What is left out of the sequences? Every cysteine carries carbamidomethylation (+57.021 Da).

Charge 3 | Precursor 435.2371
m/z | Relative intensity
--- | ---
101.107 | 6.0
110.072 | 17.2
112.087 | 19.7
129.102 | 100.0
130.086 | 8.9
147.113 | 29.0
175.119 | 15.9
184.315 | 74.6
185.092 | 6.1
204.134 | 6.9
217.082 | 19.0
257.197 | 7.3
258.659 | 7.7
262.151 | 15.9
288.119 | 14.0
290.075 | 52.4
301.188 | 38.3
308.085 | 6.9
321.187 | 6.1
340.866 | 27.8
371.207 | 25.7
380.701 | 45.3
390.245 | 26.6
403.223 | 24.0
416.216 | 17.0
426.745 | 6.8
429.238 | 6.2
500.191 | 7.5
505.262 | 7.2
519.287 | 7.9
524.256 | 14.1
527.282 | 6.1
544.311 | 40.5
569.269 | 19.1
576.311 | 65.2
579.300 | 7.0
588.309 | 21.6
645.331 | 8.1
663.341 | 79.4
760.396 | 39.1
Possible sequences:
- KKSEAPSGESRK - 99%
Mods: none | Elemental formula: C53H94N18O20 | Calculated monoisotopic mass: 1302.6892 Da | Share of listed intensity explained: 63% | Neutral mass: 1302.689 Da | Residues the ladder does not order: S3-E4, S10-R11
Annotation:
y1	147.113
y3	390.245
y4	519.287
y5	576.311
y6	663.341
y7	760.396
y7++	380.701
y8++	416.216
y10++	524.256
y11++	588.309
b2	257.197
b2++	129.102
b5	544.311
b6++	321.187
b11++	579.300
y1-NH3	130.086
y6-H2O	645.331
b5-NH3	527.282
a1	101.107
prec-H2O+++	429.238
int. PS	185.092
int. SE	217.082
int. SEA	288.119
R-NH3 immonium	112.087

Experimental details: organism=Homo sapiens. Sample conditions: material: high-grade serous ovarian tumour tissue; clinical group: high-grade serous ovarian cancer. Protease: trypsin. Dissociation method: HCD.